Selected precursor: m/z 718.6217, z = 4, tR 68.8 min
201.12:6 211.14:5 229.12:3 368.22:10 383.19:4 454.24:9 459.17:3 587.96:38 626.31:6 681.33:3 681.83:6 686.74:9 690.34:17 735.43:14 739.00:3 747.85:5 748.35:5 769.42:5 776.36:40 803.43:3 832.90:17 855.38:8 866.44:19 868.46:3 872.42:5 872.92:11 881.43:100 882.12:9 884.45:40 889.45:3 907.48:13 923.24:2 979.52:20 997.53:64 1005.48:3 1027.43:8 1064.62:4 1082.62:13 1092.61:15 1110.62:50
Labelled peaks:
881.43: y16++
997.53: b9+
1110.62: b10+
884.45: b8+
776.36: y14++
587.96: y16+++
979.52: b9-H2O+
866.44: b8-H2O+
832.90: y15++
690.34: y12++
1092.61: b10-H2O+
735.43: y6+
1082.62: a10+
907.48: y8+
872.92: y16-NH3++
368.22: y6++
454.24: y8++
201.12: a2+
626.31: y11++
681.83: y12-NH3++
872.42: y16-H2O++
211.14: internal LP
748.35: y13++ isotope
769.42: b7+
747.85: y13++
383.19: internal PLGD
229.12: b2+
681.33: y12-H2O++
1005.48: y9-NH3+
Peptide candidates:
1. EVVVRADDLLPLGDQTQDGDFGSRLR, probability 0.90
Mods: none | Chemical formula: C122H199N37O43 | Cleavages seen: 12 of 25 | Protein: U4/U6.U5 tri-snRNP-associated protein 1 (SART1, O43290) | Protein positions: 415-440 | Protein's organism: Homo sapiens | Order taken from the database: E1-V2, V3-D7, T16-D18, G19-D20, F21-R26

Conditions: Origin (species): Homo sapiens. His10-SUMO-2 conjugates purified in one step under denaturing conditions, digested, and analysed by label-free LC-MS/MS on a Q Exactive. Recorded for this sample: strain: U2OS; treatment: hydroxyurea; time: 24 h; extract: His10-SUMO-2 conjugate purification (denaturing). The digesting enzyme was trypsin. MS2 fragmentation method: HCD.